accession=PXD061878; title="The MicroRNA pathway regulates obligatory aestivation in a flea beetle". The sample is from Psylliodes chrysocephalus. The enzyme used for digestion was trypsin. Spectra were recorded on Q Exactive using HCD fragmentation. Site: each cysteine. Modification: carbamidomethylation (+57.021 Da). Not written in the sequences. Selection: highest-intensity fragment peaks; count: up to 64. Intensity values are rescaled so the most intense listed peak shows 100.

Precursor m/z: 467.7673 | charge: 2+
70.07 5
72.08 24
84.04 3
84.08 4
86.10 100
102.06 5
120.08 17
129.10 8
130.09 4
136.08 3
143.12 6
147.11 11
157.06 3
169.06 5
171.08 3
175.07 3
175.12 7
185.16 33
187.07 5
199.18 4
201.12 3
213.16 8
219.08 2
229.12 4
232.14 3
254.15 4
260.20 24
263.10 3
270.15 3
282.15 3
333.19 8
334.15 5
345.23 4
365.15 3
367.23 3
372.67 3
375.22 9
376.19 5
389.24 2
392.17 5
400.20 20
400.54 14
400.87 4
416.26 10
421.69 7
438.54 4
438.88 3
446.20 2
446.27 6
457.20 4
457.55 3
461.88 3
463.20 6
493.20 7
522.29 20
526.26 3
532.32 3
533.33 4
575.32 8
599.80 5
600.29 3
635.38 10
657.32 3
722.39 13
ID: EGLLFDLK - very high
PTMs: none | Monoisotopic mass: 933.5171 Da | Matched intensity: 46% | From protein: SURF1-like protein (PSYICH_LOCUS8923, A0A9P0CSB8) | Species: Psylliodes chrysocephalus
Labelled peaks: 147.11 (y(1)), 260.20 (y(2)), 375.22 (y(3)), 522.29 (y(4)), 635.38 (y(5)), 187.07 (b(2)), 129.10 (y(1)-18), 130.09 (y(1)-17), 169.06 (b(2)-18), 282.15 (b(3)-18), 102.06 (a(1)), 201.12 (internal-DL-28), 229.12 (internal-DL), 263.10 (internal-FD), 376.19 (internal-LFD), 84.04 (immonium E-18), 84.08 (immonium K-17), 86.10 (immonium L/I), 120.08 (immonium F)